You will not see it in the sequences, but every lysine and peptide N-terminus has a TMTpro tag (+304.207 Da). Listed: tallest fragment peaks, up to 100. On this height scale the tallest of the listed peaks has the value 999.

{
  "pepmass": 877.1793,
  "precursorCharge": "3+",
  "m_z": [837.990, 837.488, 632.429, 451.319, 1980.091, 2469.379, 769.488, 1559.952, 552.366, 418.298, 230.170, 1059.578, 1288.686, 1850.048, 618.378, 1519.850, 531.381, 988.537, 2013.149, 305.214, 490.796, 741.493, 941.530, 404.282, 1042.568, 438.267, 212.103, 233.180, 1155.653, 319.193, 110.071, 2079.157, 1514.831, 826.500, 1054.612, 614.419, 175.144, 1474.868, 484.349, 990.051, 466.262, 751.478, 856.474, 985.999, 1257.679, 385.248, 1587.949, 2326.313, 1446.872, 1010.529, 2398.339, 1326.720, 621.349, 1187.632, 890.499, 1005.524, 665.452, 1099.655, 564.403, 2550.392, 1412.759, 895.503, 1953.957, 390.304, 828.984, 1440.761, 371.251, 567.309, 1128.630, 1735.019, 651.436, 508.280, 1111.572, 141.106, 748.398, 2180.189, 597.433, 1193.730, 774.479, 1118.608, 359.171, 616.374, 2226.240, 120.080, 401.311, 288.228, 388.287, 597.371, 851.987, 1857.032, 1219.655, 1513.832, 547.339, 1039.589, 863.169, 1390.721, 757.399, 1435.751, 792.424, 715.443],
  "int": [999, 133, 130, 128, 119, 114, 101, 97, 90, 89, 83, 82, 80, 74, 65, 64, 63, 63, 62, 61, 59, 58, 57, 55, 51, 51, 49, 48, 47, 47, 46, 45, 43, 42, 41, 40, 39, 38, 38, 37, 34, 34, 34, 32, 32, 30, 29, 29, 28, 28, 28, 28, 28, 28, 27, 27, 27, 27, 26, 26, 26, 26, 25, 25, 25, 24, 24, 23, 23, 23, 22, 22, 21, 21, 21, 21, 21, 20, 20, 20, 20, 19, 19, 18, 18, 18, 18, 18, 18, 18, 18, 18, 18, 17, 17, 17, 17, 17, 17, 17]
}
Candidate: VVDRPGPPVGPVIFDEVTK
P(correct): 99%
Theoretical neutral mass: 2628.5136 Da; Precursor error: +0.9 ppm; Backbone bonds with an ion: 10 of 18; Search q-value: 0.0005; Source protein: Titin (Ttn, A2ASS6); Protein positions: 18697-18715; Taxon: Mus musculus; Neutral mass: 2628.516 Da; Peptide ends: one end was not made by the enzyme
Peak annotations: 451.319 y1, 552.366 y2, 651.436 y3, 895.503 y5, 1042.568 y6, 1155.653 y7, 2226.240 y18, 404.282 b1, 618.378 b3, 774.479 b4, 1474.868 b12, 1587.949 b13, 1735.019 b14, 1850.048 b15, 990.051 b16(2+), 1039.589 b17(2+), 1446.872 a12, 1559.952 a13, 120.080 immonium F, 305.214 whole tag

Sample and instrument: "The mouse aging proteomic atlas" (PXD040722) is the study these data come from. The sample was prepared from Mus musculus. Sample conditions: strain: C57BL/6J; genotype: wild type; mixed in run: ages 6, 15, 24 and 30 months. Enzyme used for proteolysis: trypsin. Mass spectrometer: Orbitrap Fusion Lumos.